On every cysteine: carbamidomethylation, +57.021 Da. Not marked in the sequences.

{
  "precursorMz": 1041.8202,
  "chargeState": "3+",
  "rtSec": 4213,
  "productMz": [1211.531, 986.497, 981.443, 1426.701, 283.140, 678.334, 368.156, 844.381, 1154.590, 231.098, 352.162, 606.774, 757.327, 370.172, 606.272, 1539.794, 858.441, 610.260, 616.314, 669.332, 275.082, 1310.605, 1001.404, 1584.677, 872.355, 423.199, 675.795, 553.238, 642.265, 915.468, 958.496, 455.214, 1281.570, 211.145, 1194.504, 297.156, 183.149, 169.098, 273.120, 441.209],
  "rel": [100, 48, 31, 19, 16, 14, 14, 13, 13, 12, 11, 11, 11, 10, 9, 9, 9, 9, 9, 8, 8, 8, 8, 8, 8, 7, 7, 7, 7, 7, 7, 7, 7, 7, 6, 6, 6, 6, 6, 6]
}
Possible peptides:
  KVLCDELGAPANSAINCVPLEDFGGQHPD [0.99]
Elemental formula: C133H207N37O46S2; Theoretical neutral mass: 3122.4437 Da; Mass error: -1.6 ppm; Bonds covered: 17 of 28; Protein's organism: Homo sapiens; Measured neutral mass: 3122.439 Da; Residues the ladder does not order: K1-D5, E6-L7, P10-A11, N12-S13, N16-C17, P19-L20, G25-Q26, P28-D29
Assigned peaks: 1211.531 y11 | 986.497 b9 | 1426.701 b14 | 283.140 internal-PAN | 678.334 b13²⁺ | 368.156 y3 | 1154.590 b11 | 231.098 y2 | 606.774 y11²⁺ iso1 | 757.327 y7 | 370.172 internal-PANS | 606.272 y11²⁺ | 1539.794 b15 | 858.441 b7 | 610.260 y6 | 616.314 b5 | 669.332 b13-H2O²⁺ | 275.082 internal-NC | 1310.605 y12 | 1001.404 y9 | 1584.677 y14 | 872.355 y8 | 553.238 y5 | 915.468 b8 | 455.214 internal-PLED | 211.145 b2-NH3 | 1194.504 y11-NH3 | 297.156 internal-GAPA | 169.098 internal-AP | 273.120 internal-ANS | 441.209 internal-PANSA

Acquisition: The analysed material came from Homo sapiens. Experimental condition: clinical group: histologically normal; time: adult; material: colon; extract: basic reversed-phase peptide fractionation; method: basic reversed-phase fractionation, LTQ Orbitrap Elite; fraction: 09. Peptides were fragmented with HCD.